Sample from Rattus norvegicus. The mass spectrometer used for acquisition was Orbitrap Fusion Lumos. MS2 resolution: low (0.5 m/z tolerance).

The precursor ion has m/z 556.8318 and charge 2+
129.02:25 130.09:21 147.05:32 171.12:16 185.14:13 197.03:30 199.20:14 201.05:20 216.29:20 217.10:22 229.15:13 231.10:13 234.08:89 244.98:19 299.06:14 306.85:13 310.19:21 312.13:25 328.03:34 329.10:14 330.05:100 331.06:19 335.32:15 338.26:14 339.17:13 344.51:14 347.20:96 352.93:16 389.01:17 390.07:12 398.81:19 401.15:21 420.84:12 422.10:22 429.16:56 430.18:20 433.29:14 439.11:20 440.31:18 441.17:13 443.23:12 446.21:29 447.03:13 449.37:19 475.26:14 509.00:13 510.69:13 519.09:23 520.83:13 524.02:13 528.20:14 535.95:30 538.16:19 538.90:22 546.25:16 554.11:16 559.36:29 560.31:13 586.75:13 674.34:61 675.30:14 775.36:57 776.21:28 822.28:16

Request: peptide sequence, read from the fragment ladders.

Converting the precursor at m/z 556.8318 (2+) to neutral mass gives 1111.649 Da.

y ladder from the C-terminus, baseline water + proton = 19.018:
y1 147.05: +128.03 = K/Q
y2 234.08: +87.03 = S
y3 347.20: +113.12 = L/I
y4 446.21: +99.01 = V
y5 559.36: +113.15 = L/I
y6 674.34: +114.98 = D
y7 775.36: +101.02 = T
Last y -> MH+ (whole peptide): 337.30 = a gap, left open

Together the steps give {337.30}TDLVLS(K/Q), with each open stretch written as its mass. Each L may be isoleucine.

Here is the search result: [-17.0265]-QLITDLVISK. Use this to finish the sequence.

- [-17.0265]-QLI: calculated 337.200, observed 337.30
Calculated mass 1111.649 Da; observed 1111.649 Da.

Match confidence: very high, 99%
Fragment annotation: 129.02 y1-H2O+ | 147.05 y1+ | 197.03 a2+ | 217.10 y2-NH3+ | 234.08 y2+ | 310.19 a3+ | 347.20 y3+ | 422.10 b4-NH3+ | 429.16 y4-NH3+ | 430.18 y4-NH3+ iso1 | 439.11 b4+ | 446.21 y4+ | 559.36 y5+ | 560.31 y5+ iso1 | 674.34 y6+ | 675.30 y6+ iso1 | 775.36 y7+ | 776.21 y7+ iso1